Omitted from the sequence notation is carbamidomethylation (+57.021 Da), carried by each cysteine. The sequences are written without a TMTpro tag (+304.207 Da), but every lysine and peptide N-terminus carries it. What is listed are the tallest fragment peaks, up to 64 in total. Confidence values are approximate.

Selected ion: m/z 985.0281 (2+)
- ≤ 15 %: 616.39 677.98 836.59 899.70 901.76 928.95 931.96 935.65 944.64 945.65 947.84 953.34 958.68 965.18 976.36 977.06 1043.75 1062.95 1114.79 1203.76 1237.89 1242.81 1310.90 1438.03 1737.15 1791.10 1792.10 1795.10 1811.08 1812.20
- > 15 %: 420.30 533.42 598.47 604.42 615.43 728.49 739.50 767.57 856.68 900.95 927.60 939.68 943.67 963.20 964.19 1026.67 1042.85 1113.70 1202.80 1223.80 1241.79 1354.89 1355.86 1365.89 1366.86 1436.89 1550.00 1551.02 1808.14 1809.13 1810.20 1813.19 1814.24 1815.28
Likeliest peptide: DLAYCVSQLPLTER 99%
Intensity explained: 67%
Cleavages seen: 10 of 13
Protein match: Condensin complex subunit 1 (NCAPD2, Q15021)
Residues: 1225-1238
Observed mass: 1968.042 Da
Stretches of unproven order: P10-E13
Fragment assignments: {"y5": 615.43, "y6": 728.49, "y7": 856.68, "y8": 943.67, "y9": 1042.85, "y10": 1202.80, "y11": 1365.89, "y12": 1436.89, "y13": 1550.00, "b1": 420.30, "b2": 533.42, "b3": 604.42, "b4": 767.57, "b5": 927.60, "b6": 1026.67, "b7": 1113.70, "b8": 1241.79, "b9": 1354.89, "b13": 1795.10, "y5-NH3": 598.47, "b8-H2O": 1223.80, "a4": 739.50, "p-H2O++": 976.36, "y5 iso1": 616.39, "y8 iso1": 944.64, "y9 iso1": 1043.75, "b7 iso1": 1114.79, "y10 iso1": 1203.76, "b8 iso1": 1242.81, "b9 iso1": 1355.86, "y11 iso1": 1366.86, "y12 iso1": 1438.03, "y13 iso1": 1551.02}

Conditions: The sample was prepared from Homo sapiens. Human cancer cells treated with alkynylated stereoprobes; labelled proteins enriched and analysed by multiplexed chemoproteomic LC-MS/MS on Orbitrap Fusion/Eclipse. Digestion enzyme: trypsin. The method of fragmentation was CID. MS2 resolution: low (0.5 m/z tolerance).